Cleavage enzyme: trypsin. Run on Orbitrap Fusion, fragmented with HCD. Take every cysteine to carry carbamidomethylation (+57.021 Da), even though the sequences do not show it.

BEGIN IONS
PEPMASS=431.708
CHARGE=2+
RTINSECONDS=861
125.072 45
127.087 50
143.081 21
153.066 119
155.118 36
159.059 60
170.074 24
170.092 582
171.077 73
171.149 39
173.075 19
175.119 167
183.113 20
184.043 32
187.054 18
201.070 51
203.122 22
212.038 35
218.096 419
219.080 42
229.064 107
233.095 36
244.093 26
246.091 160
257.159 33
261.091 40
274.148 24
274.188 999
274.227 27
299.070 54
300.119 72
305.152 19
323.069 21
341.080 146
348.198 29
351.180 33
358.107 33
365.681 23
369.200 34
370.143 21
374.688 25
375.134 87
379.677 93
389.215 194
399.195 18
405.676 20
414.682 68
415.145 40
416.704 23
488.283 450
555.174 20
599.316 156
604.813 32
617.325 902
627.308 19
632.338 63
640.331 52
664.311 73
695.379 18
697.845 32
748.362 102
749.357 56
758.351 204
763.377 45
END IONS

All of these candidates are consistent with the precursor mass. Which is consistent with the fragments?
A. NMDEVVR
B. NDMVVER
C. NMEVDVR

C = NMEVDVR.

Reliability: 0.99
Fragment annotation:
y1 175.119
a2 218.096
b2-NH3 229.064
int(ME-CO) 233.095
b2 246.091
y2-NH3 257.159
int(ME) 261.091
y2 274.188
b3-NH3 358.107
y6-H2O^2 365.681
y6^2 374.688
b3 375.134
y3 389.215
y4 488.283
y5-H2O 599.316
y5 617.325
y6 748.362